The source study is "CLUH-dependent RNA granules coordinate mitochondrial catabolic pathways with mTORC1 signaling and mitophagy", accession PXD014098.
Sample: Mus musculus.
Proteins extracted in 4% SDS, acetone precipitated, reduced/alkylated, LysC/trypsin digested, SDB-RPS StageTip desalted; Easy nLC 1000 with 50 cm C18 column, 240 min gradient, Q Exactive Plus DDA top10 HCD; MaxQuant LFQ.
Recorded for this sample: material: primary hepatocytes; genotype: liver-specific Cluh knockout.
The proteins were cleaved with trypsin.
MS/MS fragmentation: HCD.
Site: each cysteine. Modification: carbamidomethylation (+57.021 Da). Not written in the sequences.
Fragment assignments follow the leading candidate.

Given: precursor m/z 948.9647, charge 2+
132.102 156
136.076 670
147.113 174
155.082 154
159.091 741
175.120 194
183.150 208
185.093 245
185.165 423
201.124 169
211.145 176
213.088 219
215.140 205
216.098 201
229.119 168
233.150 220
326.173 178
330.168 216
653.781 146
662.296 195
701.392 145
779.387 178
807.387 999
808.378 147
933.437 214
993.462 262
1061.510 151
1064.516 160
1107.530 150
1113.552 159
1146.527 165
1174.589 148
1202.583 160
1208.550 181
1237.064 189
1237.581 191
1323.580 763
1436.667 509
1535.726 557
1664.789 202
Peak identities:
132.102: y1 +L
233.150: y2 +T
807.387: b7
993.462: b8 +W
1208.550: b10 +NT
1323.580: b11 +D
662.296: b11^2+
1436.667: b12 +L
1535.726: b13 +V
1664.789: b14 +E
215.140: y2-18
653.781: b11-17^2+
779.387: a7
201.124: int DL-28
216.098: int NT
229.119: int DL
330.168: int TDL
159.091: imm W
Candidate peptides: {"TFDRGMVWNTDLVETL": 0.99}
PTMs: none
Formula: C84H129N21O27S
Monoisotopic mass: 1895.9087 Da
Share of listed intensity explained: 57%
Cleavages seen: 8 of 15
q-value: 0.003
Species: Mus musculus
Precursor neutral mass: 1895.915 Da
Residues the ladder does not order: T1-V7, N9-T10